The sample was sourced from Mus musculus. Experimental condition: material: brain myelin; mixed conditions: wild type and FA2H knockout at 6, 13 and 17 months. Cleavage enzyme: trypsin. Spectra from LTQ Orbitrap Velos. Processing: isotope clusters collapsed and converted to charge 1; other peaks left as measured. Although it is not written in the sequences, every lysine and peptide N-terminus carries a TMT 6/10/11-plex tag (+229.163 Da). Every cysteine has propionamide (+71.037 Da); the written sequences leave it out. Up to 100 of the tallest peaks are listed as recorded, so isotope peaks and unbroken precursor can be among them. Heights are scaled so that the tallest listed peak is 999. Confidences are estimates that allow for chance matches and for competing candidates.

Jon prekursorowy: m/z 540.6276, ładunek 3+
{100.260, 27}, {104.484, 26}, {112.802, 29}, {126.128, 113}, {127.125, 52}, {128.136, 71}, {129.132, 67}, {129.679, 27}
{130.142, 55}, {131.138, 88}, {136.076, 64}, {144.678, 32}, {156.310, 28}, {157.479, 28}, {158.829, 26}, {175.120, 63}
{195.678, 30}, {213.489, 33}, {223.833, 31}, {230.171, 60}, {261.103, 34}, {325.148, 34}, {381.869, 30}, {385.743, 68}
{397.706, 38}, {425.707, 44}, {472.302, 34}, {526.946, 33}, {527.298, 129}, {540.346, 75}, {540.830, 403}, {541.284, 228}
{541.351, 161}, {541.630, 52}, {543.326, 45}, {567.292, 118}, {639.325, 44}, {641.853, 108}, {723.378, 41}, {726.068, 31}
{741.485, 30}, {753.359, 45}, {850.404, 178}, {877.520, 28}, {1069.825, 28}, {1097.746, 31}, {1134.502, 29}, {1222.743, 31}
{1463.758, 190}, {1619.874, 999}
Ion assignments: y1 (175.120), y5 (567.292), y7 (753.359), y8 (850.404), y8++ (425.707), y12++ (639.325), b2 (472.302), b3 (543.326), b5++ (385.743), b8++ (527.298), b11++ (641.853), b12++ (723.378), p (1619.874), immonium Y (136.076), intact tag (230.171), tag reporter (126.128), tag reporter (127.125), tag reporter (128.136), tag reporter (129.132), tag reporter (130.142), tag reporter (131.138)
Peptide matches: {"LEAARPADAGTYR": "99%"}
Modified residues: only the fixed ones
Elemental formula: C67[13C]4H115N20[15N]O22
Cleavages seen: 8 of 12
Precursor neutral mass: 1618.861 Da